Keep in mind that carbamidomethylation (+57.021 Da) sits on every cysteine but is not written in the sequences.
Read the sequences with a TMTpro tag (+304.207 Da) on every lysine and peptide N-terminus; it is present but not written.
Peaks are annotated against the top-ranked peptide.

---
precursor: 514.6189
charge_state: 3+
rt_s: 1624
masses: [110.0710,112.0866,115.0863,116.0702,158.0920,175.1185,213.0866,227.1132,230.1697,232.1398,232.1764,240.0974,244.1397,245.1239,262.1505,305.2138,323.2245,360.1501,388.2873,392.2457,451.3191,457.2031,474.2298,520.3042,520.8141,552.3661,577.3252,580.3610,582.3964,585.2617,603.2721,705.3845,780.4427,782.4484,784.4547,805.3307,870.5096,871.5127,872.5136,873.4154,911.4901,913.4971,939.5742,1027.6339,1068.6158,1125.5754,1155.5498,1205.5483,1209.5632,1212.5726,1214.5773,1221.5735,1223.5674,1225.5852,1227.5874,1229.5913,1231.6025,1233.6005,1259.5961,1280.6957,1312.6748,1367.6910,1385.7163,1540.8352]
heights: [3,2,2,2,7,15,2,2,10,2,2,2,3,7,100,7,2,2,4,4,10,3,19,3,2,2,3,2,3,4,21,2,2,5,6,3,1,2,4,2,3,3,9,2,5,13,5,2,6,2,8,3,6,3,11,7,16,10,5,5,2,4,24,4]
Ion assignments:
immonium R-NH3	112.0866
y1-NH3+	158.0920
y1+	175.1185
int PD	213.0866
y2-H2O+	244.1397
y2-NH3+	245.1239
y2+	262.1505
tag ion	305.2138
y3-NH3+	360.1501
y4-NH3+	457.2031
y4+	474.2298
y5-H2O+	585.2617
y5+	603.2721
y7+	805.3307
b3+	939.5742
b4+	1068.6158
b6+	1280.6957
Likeliest peptide: KSDEPDSR - high, 99%
Chemical formula: C52[13C]14H110N14[15N]4O23
Monoisotopic mass: 1540.8342 Da
Intensity explained: 49%
Bonds covered: 5 of 7
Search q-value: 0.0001
Taxon: Mus musculus

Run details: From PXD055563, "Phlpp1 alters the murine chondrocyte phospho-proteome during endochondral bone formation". Sample from Mus musculus. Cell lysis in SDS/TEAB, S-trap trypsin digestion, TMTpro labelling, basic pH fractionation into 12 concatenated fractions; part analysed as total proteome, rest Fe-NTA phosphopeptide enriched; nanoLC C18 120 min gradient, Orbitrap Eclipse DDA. The sample: material: chondrocytes; extract: total protein (unenriched); fraction: 11. Peptides were generated by digestion with trypsin.